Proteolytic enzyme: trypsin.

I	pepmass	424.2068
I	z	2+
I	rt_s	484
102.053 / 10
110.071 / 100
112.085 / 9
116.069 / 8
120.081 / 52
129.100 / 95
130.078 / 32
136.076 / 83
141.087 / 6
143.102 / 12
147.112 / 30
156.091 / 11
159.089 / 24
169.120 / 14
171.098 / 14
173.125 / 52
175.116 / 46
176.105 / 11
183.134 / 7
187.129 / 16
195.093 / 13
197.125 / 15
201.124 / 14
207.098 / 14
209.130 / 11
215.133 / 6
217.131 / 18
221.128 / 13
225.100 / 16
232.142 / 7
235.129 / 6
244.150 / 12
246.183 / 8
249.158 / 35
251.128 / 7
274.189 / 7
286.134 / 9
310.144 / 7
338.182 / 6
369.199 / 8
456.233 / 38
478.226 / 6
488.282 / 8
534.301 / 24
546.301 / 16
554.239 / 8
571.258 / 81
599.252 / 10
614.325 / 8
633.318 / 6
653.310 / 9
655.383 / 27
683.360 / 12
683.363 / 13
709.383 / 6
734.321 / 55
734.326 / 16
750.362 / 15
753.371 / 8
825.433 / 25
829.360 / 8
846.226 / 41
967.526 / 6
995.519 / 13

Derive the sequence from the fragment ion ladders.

With a charge of 2+, the precursor at m/z 424.2068 amounts to 846.399 Da as a neutral molecule.

y ladder as read from the C-terminus, with water plus a proton (19.018) as the base:
y1 175.116: +156.098 = R
y2 232.142: +57.026 = G
y3 369.199: +137.057 = H
y4 456.233: +87.034 = S
y5 571.258: +115.025 = D
y6 734.321: +163.063 = Y
Gap between the last y ion and the whole peptide (MH+): 113.09 = L/I

The peptide assignment is LYDSHGR, for which the calculated mass is 846.398 Da. Caveat: nothing in these steps tells L from I.

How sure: 0.99
Peaks accounted for: immonium H at 110.071; immonium Y at 136.076; y1 at 175.116; y2 at 232.142; a2 at 249.158; y5^2 at 286.134; y3 at 369.199; y4 at 456.233; y5-NH3 at 554.239; y5 at 571.258; y6 at 734.321